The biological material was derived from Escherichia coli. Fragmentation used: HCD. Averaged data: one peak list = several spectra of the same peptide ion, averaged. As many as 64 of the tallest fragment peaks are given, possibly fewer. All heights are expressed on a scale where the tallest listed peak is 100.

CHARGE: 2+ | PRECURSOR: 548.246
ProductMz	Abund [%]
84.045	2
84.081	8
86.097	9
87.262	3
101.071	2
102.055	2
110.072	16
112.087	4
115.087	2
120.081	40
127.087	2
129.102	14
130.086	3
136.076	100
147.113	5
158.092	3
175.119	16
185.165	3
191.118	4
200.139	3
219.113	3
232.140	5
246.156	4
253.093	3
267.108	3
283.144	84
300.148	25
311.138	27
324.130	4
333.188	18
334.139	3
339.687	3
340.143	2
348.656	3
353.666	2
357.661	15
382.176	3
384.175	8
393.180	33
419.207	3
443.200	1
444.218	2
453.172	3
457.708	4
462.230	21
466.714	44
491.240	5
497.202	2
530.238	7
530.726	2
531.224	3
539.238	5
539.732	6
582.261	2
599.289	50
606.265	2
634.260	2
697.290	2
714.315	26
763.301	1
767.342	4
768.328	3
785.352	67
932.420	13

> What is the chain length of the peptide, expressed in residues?
The peptide has 9 residues.

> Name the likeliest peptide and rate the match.
YFADHETGR, 99%

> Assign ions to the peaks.
136.076 = imm(Y), 283.144 = a2, 785.352 = y7, 599.289 = y5, 466.714 = y8²⁺, 120.081 = imm(F), 393.180 = y7²⁺, 311.138 = b2, 714.315 = y6, 300.148 = y5²⁺, 462.230 = y4, 333.188 = y3, 175.119 = y1, 110.072 = imm(H), 357.661 = y6²⁺, 932.420 = y8, 384.175 = y7-H2O²⁺, 539.732 = prec-NH3²⁺, 232.140 = y2, 539.238 = prec-H2O²⁺, 191.118 = internal-FA-CO, 457.708 = y8-H2O²⁺, 324.130 = internal-ADH, 112.087 = imm(R-NH3), 767.342 = y7-H2O, 219.113 = internal-FA, 253.093 = internal-DH, 158.092 = y1-NH3, 768.328 = y7-NH3, 334.139 = internal-FAD, 348.656 = y6-H2O²⁺, 453.172 = internal-ADHE, 382.176 = b3, 267.108 = internal-HE, 606.265 = a5, 84.045 = imm(E-H2O), 444.218 = y4-H2O, 102.055 = imm(E), 634.260 = b5, 582.261 = y5-NH3, 497.202 = b4, 697.290 = y6-NH3, 763.301 = b6

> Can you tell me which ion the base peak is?
The peak at m/z 136.076 is the ion imm(Y), which here means the immonium ion of tyrosine.

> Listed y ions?
y1, y2, y3, y4, y5, y6, y7 and y8.

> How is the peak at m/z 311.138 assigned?
m/z 311.138: b2, the first 2 residues (YF), charge 1+.